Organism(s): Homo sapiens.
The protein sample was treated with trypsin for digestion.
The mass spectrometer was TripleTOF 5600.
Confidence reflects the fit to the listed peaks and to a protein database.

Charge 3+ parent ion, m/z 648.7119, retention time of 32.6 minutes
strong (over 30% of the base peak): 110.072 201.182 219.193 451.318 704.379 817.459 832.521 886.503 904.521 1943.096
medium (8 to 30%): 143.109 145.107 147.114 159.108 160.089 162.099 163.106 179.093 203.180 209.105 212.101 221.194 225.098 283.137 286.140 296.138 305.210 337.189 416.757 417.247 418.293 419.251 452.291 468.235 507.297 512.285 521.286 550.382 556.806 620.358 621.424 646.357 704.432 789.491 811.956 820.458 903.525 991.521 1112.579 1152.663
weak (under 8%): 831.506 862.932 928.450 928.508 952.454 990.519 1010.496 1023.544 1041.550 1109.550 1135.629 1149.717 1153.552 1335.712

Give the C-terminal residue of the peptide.
Lysine [K].

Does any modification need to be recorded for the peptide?
Yes, it has an iTRAQ 8-plex tag on the N-terminus and an iTRAQ 8-plex tag on K13.

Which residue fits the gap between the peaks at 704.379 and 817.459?
Observed difference: 113.080. Matching residue: leucine or isoleucine (L/I). Residue mass: 113.084.

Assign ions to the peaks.
451.318 y(1)+ +K(itraq8) | 550.382 y(2)+ +V | 621.424 y(3)+ +A | 832.521 y(5)+ +PN | 416.757 y(5)++ | 452.291 y(6)++ +A | 419.251 b(1)+ +(itraq8)-N | 704.379 b(4)+ +LDG | 817.459 b(5)+ +I | 904.521 b(6)+ +S | 1041.550 b(7)+ +H | 521.286 b(7)++ | 1112.579 b(8)+ +A | 556.806 b(8)++ | 886.503 b(6)-H2O+ | 1023.544 b(7)-H2O+ | 512.285 b(7)-H2O++ | 212.101 int PN | 225.098 int SH | 283.137 int APN | 286.140 int LDG | 110.072 imm H | 305.210 intact tag

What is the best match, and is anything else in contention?
(itraq8)-NLDGISHAPNAVK(itraq8)
Chance of being right: 99%